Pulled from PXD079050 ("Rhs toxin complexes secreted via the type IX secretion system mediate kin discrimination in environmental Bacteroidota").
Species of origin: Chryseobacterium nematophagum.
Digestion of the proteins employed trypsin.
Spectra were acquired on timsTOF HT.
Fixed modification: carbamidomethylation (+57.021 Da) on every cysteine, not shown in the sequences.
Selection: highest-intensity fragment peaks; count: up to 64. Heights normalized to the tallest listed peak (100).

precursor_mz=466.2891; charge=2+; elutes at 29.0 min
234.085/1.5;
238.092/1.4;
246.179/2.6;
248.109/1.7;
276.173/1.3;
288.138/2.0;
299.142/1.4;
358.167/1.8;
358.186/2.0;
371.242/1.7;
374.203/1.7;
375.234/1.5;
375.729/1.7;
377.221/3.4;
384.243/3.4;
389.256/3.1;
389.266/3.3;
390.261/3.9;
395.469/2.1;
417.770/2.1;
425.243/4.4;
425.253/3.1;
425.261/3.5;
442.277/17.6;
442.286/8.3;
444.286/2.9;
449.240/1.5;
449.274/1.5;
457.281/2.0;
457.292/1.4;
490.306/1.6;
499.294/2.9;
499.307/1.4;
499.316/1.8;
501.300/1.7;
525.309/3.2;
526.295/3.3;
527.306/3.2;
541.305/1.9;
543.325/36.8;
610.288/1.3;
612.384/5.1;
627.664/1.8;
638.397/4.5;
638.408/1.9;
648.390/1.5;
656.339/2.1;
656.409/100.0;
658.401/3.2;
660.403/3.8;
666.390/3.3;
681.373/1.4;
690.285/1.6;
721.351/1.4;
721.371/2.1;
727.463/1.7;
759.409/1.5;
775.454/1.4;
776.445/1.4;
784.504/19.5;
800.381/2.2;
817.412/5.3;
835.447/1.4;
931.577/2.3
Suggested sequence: FKLTPAVR (prob. 0.99)
Precursor error: -1.5 ppm
Cleavages seen: 4 of 7
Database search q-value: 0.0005
Order not fixed by the main ion series: P5-R8
Fragment ions: 442.277 = y4; 543.325 = y5; 656.409 = y6; 784.504 = y7; 276.173 = b2; 389.256 = b3; 490.306 = b4; 425.253 = y4-NH3; 525.309 = y5-H2O; 526.295 = y5-NH3; 638.397 = y6-H2O; 384.243 = y7-NH3++; 371.242 = b3-H2O; 457.281 = precursor-H2O++; 931.577 = precursor